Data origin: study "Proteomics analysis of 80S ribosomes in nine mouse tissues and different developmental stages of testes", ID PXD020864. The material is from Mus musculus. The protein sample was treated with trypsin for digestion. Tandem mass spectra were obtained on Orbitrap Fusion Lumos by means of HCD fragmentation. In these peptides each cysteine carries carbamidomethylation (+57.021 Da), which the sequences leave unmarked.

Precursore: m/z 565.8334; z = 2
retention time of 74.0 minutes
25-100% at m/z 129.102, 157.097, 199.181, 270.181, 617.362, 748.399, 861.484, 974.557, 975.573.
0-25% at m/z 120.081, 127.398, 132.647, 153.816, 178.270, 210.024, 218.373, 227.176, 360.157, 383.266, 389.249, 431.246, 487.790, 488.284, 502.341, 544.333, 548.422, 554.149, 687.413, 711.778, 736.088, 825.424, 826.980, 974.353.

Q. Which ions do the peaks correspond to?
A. a1 at 129.10, b1 at 157.10, internal LL-CO at 199.18, internal LL at 227.18, b2 at 270.18, internal LMD at 360.16, b3 at 383.27, y3 at 389.25, y7++ at 431.25, y8++ at 487.79, y4 at 502.34, y5 at 617.36, y6 at 748.40, y7 at 861.48, y8 at 974.56

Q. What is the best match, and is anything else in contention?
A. [+43.0058]-ILLMDLNKK
How sure: 0.85

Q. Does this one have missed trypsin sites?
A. Cleavage was missed after K8, for a total of 1.

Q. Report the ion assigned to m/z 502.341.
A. m/z 502.341 corresponds to y4, i.e. the last 4 residues (LNKK), charge 1+.